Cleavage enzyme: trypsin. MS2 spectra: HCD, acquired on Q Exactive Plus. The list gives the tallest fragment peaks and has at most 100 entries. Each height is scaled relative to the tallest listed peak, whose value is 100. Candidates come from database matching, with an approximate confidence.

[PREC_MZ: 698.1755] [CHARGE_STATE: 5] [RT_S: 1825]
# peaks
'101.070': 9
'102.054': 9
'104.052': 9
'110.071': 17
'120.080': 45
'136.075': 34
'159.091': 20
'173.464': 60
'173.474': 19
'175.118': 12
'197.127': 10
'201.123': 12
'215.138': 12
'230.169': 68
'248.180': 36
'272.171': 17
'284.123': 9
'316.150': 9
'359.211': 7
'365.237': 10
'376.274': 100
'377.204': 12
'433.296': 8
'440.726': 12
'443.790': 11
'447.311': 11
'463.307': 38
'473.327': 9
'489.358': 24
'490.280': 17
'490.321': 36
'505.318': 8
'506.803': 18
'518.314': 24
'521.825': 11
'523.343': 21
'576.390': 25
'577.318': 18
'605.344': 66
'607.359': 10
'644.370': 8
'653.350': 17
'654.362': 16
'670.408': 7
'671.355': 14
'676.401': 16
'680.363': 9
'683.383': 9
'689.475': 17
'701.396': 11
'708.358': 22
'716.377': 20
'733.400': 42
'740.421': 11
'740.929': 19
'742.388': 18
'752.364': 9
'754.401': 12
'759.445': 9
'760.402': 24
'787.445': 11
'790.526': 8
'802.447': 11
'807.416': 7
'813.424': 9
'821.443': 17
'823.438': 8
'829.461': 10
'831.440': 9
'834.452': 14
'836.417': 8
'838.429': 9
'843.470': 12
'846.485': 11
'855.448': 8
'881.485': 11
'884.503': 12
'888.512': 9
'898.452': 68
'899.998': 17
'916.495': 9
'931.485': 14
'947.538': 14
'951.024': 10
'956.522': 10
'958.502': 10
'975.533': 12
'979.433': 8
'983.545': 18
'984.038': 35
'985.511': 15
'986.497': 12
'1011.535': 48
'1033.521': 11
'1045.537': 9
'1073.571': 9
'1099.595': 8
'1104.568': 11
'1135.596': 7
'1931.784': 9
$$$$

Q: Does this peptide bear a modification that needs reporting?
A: Yes, the peptide bears a TMT 6/10/11-plex tag on the N-terminus, oxidation on M1, a TMT 6/10/11-plex tag on K13 and a TMT 6/10/11-plex tag on K24.

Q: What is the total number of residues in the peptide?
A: 24 residues in total.

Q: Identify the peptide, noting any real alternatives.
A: (tmt)-M(ox)IYTSGIISDINK(tmt)EETLEELQDNK(tmt)
Confidence: 99%

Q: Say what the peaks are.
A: {"Q immonium": 101.070, "E immonium": 102.054, "M immonium": 104.052, "Y immonium": 136.075, "cleaved tag": 230.169, "ISD internal": 316.150, "y1": 376.274, "b1": 377.204, "y2": 490.321, "y3": 605.344, "b3": 653.350, "y4-NH3": 716.377, "y4": 733.400, "b4": 754.401, "y5-NH3": 829.461, "b6-CH4SO": 834.452, "y5": 846.485, "b6": 898.452, "b7-CH4SO": 947.538, "y6-NH3": 958.502, "y6": 975.533, "a7": 983.545, "b7": 1011.535, "y7": 1104.568, "b16++": 1135.596}

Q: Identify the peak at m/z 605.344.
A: m/z 605.344 = y3; the last 3 residues (DNK), charge 1+.

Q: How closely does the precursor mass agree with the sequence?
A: Compared with the calculated m/z (698.1757), the error amounts to -0.2 ppm.